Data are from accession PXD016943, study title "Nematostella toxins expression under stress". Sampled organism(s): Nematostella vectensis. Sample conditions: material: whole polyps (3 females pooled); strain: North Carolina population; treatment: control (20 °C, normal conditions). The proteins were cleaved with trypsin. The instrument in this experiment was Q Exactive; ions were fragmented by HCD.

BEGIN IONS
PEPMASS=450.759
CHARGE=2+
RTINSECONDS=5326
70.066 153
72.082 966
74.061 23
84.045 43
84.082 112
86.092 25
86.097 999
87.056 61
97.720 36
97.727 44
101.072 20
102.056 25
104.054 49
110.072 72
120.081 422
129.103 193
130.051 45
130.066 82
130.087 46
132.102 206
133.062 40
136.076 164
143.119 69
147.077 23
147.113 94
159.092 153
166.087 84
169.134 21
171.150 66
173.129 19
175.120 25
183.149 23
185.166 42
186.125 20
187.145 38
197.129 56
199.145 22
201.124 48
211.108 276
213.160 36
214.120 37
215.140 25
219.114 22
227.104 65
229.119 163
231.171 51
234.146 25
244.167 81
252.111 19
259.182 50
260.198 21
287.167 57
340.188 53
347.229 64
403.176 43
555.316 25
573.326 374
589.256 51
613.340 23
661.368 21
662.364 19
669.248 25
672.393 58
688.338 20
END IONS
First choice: (+42.01)-SVVPELSK (99%)
Elemental formula: C40H69N9O14; Backbone bonds with an ion: 6 of 7; From protein: 1,4-alpha-glucan branching enzyme (NEMVEDRAFT_v1g165393, A7S1S6); Protein's organism: Nematostella vectensis; Precursor neutral mass: 899.503 Da; Stretches of unproven order: P4-E5
Peaks accounted for:
70.066,P immonium
72.082,V immonium
84.045,E-H2O immonium
84.082,K-NH3 immonium
86.097,L/I immonium
102.056,a1+
129.103,y1-H2O+
130.051,b1+
130.087,y1-NH3+
147.113,y1+
169.134,VP-CO internal
171.150,VV-CO internal
197.129,VP internal
199.145,VV internal
201.124,a2+
211.108,b2-H2O+
227.104,PE internal
229.119,b2+
234.146,y2+
287.167,y5++
340.188,PEL internal
347.229,y3+
555.316,y5-H2O+
573.326,y5+
672.393,y6+